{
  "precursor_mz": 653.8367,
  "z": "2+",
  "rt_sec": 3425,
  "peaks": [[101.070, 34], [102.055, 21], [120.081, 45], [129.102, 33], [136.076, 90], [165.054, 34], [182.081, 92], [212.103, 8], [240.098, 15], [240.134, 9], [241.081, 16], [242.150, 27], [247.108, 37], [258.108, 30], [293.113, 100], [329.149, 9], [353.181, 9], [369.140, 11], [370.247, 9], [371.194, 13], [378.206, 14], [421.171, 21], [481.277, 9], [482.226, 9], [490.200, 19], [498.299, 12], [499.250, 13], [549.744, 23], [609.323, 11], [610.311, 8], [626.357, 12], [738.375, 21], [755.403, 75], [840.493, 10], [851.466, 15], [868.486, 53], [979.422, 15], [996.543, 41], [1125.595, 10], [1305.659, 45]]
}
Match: KQLQQELQEY
Probability correct: 99%
Modified residues: none | Formula: C57H91N15O20 | Calculated mass: 1305.6565 Da | Mass error: +1.8 ppm | Cleavages seen: 7 of 9 | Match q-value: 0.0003 | Protein match: Intersectin-2 (ITSN2, Q9NZM3) | Order not shown by the fragments: K1-L3
Interpreted peaks: 101.070 (imm Q); 102.055 (imm E); 136.076 (imm Y); 182.081 (y(1)); 240.098 (internal-QE-H2O); 240.134 (b(2)-NH3); 242.150 (internal-QL); 258.108 (internal-QE); 293.113 (y(2)-H2O); 353.181 (internal-QEL-H2O); 370.247 (b(3)); 371.194 (internal-QEL); 378.206 (b(6)^2); 421.171 (y(3)-H2O); 481.277 (b(4)-NH3); 498.299 (b(4)); 499.250 (internal-LQQE); 626.357 (b(5)); 738.375 (b(6)-NH3); 755.403 (b(6)); 840.493 (a(7)); 851.466 (b(7)-NH3); 868.486 (b(7)); 996.543 (b(8)); 1125.595 (b(9))

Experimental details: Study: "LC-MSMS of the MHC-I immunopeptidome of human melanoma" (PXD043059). Derived from Homo sapiens. Conditions of this sample: extract: MHC class I immunoprecipitated peptides. No protease was added before measurement. The mass spectrometer used for acquisition was orbitrap.